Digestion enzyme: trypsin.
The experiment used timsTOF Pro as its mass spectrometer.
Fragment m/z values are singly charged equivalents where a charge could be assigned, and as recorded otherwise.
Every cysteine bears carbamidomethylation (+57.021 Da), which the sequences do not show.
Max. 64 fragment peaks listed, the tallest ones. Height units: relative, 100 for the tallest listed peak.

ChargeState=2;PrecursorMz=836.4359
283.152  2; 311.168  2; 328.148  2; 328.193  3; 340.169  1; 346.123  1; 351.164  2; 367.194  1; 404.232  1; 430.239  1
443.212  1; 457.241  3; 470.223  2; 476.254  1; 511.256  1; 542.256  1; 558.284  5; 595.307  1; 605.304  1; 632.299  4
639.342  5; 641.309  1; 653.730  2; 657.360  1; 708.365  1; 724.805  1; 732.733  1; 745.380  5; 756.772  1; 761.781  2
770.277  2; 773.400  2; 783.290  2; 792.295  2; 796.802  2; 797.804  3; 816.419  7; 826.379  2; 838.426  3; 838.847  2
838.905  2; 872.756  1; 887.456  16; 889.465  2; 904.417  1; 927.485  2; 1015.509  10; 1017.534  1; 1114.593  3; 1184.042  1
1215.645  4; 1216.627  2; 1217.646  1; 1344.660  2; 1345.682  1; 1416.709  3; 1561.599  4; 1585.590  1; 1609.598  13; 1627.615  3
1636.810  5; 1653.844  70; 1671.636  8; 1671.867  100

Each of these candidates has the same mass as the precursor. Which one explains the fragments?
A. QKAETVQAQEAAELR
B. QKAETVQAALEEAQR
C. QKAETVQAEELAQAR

Choice B (QKAETVQAALEEAQR).

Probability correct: 99%
Labelled peaks: 1671.87 is prec, 887.46 is y8, 1015.51 is y9, 816.42 is y7, 745.38 is y6, 639.34 is b6-H2O, 558.28 is b5, 632.30 is y5, 1215.65 is y11, 1114.59 is y10, 838.43 is b8-H2O, 457.24 is b4, 328.19 is b3, 1344.66 is y12, 311.17 is b3-NH3, 927.49 is b9, 657.36 is b6, 708.37 is y13^2+, 641.31 is b12-NH3^2+, 443.21 is internal ALEE